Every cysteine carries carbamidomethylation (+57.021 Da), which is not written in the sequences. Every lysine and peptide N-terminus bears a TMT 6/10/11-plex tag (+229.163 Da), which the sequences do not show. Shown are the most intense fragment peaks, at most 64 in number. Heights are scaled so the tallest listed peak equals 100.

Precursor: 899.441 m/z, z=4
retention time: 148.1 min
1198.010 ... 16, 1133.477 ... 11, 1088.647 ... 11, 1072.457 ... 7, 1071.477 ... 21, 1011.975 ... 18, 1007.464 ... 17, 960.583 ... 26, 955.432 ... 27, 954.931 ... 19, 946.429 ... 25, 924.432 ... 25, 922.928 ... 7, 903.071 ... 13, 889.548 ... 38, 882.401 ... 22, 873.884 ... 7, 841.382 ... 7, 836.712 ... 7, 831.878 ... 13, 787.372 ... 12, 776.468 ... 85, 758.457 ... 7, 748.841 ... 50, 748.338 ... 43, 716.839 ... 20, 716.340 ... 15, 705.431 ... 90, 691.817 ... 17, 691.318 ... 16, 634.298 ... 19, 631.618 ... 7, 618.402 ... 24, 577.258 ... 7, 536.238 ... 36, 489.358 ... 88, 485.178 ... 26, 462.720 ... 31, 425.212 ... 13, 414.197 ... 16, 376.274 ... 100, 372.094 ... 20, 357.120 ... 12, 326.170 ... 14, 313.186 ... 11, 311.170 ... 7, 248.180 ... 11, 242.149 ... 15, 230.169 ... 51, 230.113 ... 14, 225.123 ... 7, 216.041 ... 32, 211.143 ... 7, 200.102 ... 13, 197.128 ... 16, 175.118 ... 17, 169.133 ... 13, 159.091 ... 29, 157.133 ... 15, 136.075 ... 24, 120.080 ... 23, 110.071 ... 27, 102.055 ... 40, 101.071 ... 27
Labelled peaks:
mz,ion
101.071,Q immonium
102.055,E immonium
110.071,H immonium
136.075,Y immonium
169.133,int(PV-CO)
197.128,int(PV)
200.102,int(QA)
216.041,Y(ph) immonium
230.113,int(TQ)
230.169,whole tag
242.149,int(QI)
311.170,int(PVN)
313.186,int(LQA)
357.120,int(IY[+79.9663])
372.094,int(Y[+79.9663]Q)
376.274,y1
414.197,int(PSTQ)
462.720,b6 2+
485.178,int(QIY[+79.9663])
489.358,y2
536.238,b7 2+
618.402,y3
634.298,b9 2+
691.318,b10 2+
691.817,b10 2+ 13C
705.431,y4
758.457,y5-H2O
776.468,y5
787.372,b5
889.548,y6
924.432,b6
946.429,b15-H2O 2+
955.432,b15 2+
960.583,y7
1007.464,b7-CH4SO
1011.975,b16 2+
1071.477,b7
1088.647,y8
1133.477,b17 2+
Proposed sequence: QGENEHM[+15.9949]PVNN[+0.9840]PSTQIY[+79.9663]QLQALASELK (less likely); or QGENEHM[+15.9949]PVNNPSTQ[+0.9840]IY[+79.9663]QLQALASELK (less likely); or QGENEHM[+15.9949]PVN[+0.9840]NPSTQIY[+79.9663]QLQALASELK (less likely); or QGENEHM[+15.9949]PVNNPSTQIY[+79.9663]QLQALASELK via the M+1 peak (less likely)
The 1 Da shift has two readings: isotope or deamidation.
Protein's organism: Mus musculus
Neutral mass: 3593.735 Da

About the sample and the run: The origin of the sample is Mus musculus. Sample conditions: method: TMT labelled, phosphopeptide enrichment, LC-MS/MS; extract: phosphotyrosine enrichment. Proteins were subjected to digestion with trypsin. Acquired with HCD fragmentation.